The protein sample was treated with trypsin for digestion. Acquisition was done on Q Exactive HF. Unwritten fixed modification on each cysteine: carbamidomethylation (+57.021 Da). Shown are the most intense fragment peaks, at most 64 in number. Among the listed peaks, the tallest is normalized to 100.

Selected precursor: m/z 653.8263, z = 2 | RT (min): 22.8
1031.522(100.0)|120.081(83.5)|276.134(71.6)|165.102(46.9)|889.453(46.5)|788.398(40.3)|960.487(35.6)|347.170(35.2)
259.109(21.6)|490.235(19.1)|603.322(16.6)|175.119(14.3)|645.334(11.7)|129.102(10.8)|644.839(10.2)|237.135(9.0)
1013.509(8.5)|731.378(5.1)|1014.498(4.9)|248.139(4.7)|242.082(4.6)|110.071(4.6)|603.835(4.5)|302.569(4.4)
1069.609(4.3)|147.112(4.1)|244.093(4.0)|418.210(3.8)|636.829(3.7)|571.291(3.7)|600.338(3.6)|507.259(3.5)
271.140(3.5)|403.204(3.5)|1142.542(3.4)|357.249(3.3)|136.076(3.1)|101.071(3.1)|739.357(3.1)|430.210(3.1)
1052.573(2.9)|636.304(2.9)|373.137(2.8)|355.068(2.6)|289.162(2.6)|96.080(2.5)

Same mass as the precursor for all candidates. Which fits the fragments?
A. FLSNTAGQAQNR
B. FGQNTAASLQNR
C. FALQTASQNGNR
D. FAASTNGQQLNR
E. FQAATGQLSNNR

E - FQAATGQLSNNR. Number of matched b and y ions: 2 for A, 2 for B, 2 for C, 2 for D and 13 for E.

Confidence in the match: 0.99
Ion assignments: Imm-Q 101.071, Imm-F 120.081, y1 175.119, a2 248.139, b2-NH3 259.109, int(QAA) 271.140, b2 276.134, y2 289.162, b3 347.170, y3 403.204, b4 418.210, y4 490.235, y10-H2O++ 507.259, y11-H2O++ 571.291, y5 603.322, y6 731.378, y7 788.398, y8 889.453, y9 960.487, y10-H2O 1013.509, y10-NH3 1014.498, y10 1031.522, y11-NH3 1142.542